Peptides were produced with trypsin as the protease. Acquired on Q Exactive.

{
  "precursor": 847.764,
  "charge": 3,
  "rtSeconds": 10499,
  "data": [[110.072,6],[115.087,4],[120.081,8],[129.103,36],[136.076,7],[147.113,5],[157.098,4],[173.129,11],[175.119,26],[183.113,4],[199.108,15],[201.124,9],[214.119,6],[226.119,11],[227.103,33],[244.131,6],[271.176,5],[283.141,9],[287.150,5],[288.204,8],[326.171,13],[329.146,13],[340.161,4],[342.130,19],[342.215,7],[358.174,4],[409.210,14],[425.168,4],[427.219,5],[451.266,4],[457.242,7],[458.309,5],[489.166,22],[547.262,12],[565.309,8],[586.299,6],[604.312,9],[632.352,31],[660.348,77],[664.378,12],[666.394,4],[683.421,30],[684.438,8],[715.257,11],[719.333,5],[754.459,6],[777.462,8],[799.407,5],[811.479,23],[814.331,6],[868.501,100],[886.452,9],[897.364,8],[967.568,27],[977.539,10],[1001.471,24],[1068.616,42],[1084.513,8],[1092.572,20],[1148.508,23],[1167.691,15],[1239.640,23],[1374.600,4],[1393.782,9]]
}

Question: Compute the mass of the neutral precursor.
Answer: Computed: 2540.270 Da. Method: (m/z − 1.00728) × 3.

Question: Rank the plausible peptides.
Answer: FRDGAIPEDM(ox)PEVTVGGAPQGILR
Confidence: 99%

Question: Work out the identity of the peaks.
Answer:
120.081 → immonium F
173.129 → internal VT-CO
175.119 → y1
183.113 → internal VT-H2O
199.108 → internal PE-CO
201.124 → internal VT
226.119 → internal PQ
227.103 → internal PE
271.176 → y2-NH3
283.141 → internal PQG
287.150 → b2-NH3
288.204 → y2
326.171 → internal PEV
342.130 → internal PED
342.215 → y6²⁺
427.219 → internal PEVT
458.309 → y4
489.166 → internal PEDM(ox)
547.262 → b5
632.352 → a6
660.348 → b6
666.394 → y6-NH3
683.421 → y6
715.257 → internal PEDM(ox)PE
754.459 → y7
811.479 → y8
868.501 → y9
886.452 → b8
967.568 → y10
1001.471 → b9
1068.616 → y11
1084.513 → b10-CH4SO
1148.508 → b10
1167.691 → y12
1374.600 → b12
1393.782 → y14
Probable co-eluting peptide: VGGDKFDEAIVNYIR [z=2] - b2 157.098, b3 214.119, b4 329.146, y3 451.266, b5 457.242, y4 565.309, b6 604.312, y5 664.378, b7 719.333, y6 777.462, y8 977.539, y9 1092.572, y10 1239.640